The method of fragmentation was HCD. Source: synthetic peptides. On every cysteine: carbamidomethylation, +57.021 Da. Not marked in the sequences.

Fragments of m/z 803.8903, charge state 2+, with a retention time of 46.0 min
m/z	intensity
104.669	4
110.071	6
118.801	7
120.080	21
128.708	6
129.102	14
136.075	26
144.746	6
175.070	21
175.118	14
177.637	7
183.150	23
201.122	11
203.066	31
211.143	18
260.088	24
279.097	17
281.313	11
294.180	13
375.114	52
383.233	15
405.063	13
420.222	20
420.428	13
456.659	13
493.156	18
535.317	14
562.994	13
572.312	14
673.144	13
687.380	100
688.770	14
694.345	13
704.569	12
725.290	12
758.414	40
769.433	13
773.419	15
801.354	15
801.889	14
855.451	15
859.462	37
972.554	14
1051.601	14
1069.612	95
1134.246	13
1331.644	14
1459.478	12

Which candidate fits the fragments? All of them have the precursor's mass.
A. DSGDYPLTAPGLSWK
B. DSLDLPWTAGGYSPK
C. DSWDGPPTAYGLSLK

A
The counts of b and y ions that match are 9 for A, 1 for B and 1 for C.

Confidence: near certain, 99%
Fragment ions:
- 420.222: y3
- 687.380: y6
- 758.414: y7
- 859.462: y8
- 972.554: y9
- 1069.612: y10
- 203.066: b2
- 260.088: b3
- 375.114: b4
- 129.102: y1-18
- 572.312: y5-18
- 1051.601: y10-18
- 694.345: y13-17^2+
- 175.070: a2
- 183.150: internal PL-28
- 201.122: internal LS
- 211.143: internal PL
- 279.097: internal DY
- 136.075: immonium Y